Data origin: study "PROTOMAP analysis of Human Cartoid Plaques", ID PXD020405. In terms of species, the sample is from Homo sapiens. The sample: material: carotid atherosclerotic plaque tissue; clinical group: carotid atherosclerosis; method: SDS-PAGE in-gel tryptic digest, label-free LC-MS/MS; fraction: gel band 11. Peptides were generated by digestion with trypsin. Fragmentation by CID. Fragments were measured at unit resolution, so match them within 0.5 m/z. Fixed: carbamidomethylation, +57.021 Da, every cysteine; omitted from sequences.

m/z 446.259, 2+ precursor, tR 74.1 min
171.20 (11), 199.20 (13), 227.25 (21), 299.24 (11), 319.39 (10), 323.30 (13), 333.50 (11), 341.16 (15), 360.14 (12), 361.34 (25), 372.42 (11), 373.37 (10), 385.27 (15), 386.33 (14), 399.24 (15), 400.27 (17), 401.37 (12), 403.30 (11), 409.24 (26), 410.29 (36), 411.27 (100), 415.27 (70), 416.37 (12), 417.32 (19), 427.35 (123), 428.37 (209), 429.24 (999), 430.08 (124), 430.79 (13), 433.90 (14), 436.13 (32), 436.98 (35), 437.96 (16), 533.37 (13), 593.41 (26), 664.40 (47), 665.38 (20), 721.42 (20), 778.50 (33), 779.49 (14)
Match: NLAHPVIQ
Confidence: 45%
Could also be: none in contention
Precursor neutral mass: 890.503 Da
Fragment ions:
593.41	y5
664.40	y6 +A
436.13	b4
665.38	y6 isotope